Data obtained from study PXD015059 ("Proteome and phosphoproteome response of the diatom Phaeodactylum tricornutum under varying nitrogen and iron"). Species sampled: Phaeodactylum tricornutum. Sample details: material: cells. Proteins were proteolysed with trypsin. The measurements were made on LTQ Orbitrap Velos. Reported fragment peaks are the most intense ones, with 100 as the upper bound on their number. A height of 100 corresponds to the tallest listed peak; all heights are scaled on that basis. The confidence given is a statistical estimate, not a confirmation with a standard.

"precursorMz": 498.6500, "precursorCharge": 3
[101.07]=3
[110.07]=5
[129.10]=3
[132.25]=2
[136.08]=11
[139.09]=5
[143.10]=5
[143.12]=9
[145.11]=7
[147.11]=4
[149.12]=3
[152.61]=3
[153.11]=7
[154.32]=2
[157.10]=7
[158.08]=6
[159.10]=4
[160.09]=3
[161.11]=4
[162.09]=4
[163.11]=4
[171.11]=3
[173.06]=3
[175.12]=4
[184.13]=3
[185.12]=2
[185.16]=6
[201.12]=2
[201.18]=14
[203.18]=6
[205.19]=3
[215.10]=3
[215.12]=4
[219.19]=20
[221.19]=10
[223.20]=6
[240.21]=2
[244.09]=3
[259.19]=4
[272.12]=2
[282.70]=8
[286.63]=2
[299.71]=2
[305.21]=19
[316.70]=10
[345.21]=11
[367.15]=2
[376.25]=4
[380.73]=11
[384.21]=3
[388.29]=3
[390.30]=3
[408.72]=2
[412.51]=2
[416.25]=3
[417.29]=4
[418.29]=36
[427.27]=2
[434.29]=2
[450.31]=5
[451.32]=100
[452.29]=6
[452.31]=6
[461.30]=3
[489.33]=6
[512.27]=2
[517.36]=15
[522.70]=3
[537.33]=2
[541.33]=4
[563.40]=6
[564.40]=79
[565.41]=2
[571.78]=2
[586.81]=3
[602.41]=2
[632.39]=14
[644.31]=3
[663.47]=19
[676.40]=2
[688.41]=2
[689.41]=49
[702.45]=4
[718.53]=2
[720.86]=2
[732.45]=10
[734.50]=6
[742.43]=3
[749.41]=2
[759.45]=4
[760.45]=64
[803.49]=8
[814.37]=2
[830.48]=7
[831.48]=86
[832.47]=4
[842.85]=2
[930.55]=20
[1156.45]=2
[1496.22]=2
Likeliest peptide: (itraq8)-LVDGAAVLK(itraq8)
Assignment confidence: 90%
Modified residues: an iTRAQ 8-plex tag on the N-terminus and an iTRAQ 8-plex tag on K9
Molecular formula: C54[13C]14H120N16[15N]2O18
Calculated monoisotopic mass: 1492.9438 Da
Error: -10.5 ppm
Share of listed intensity explained: 62%
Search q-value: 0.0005
Species: Phaeodactylum tricornutum
Neutral mass: 1492.928 Da
Residues whose order the peaks leave open: none
Annotation:
* 451.32 = y1
* 564.40 = y2
* 282.70 = y2^2
* 663.47 = y3
* 734.50 = y4
* 418.29 = b1
* 517.36 = b2
* 632.39 = b3
* 689.41 = b4
* 760.45 = b5
* 831.48 = b6
* 930.55 = b7
* 434.29 = y1-17
* 390.30 = a1
* 732.45 = a5
* 803.49 = a6
* 143.12 = AV-28 internal
* 171.11 = AV internal
* 215.10 = VD internal
* 244.09 = DGA internal
* 272.12 = VDG internal
* 305.21 = intact tag